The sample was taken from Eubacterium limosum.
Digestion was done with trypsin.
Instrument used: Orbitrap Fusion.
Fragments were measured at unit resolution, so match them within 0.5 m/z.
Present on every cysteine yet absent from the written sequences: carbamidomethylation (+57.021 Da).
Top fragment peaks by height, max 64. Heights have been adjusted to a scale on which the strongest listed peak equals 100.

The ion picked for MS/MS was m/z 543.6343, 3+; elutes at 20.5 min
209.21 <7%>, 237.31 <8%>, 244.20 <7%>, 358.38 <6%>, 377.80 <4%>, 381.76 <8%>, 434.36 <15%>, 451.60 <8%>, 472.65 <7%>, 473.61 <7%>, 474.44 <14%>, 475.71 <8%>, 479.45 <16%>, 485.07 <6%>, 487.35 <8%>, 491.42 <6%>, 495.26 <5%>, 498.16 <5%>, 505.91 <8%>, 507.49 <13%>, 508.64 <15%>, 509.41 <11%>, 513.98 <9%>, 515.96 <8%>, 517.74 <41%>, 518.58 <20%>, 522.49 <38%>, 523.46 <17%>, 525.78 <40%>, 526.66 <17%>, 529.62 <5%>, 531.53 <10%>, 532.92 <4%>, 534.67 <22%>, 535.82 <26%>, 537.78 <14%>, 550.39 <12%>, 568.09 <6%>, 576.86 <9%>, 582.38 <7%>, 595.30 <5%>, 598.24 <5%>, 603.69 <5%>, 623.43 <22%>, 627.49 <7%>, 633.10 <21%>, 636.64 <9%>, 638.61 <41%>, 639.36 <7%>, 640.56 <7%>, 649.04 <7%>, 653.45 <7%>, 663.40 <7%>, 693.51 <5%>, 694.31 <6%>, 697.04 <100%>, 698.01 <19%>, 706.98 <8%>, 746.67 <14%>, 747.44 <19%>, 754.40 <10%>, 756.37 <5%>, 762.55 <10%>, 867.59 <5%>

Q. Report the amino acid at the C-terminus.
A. That is lysine (K).

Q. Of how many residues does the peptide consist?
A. 17 amino acid residues.

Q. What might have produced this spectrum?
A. HVGAAGGIVITASHNPK
Certainty: confident

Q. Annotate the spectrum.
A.
244.20 y2
358.38 y3
495.26 y4
582.38 y5
653.45 y6
754.40 y7
867.59 y8
434.36 y8++
633.10 y13++
697.04 y15++
746.67 y16++
237.31 b2
550.39 b7
663.40 b8
762.55 b9
381.76 b9++
636.64 b14++
693.51 b15++
209.21 a2
537.78 parent-H2O+++

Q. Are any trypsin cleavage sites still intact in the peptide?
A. None were missed.

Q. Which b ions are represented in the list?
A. b2, b7, b8, b9, b14 and b15.

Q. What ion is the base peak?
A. The ion observed at m/z 697.04 is y15++. It represents the last 15 residues (GAAGGIVITASHNPK), charge 2+.

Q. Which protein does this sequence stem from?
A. Phosphoglucomutase (B2M23_05965, A0AAC9W2L6), residues 133 to 149; it is shared, with other genes numbering 1.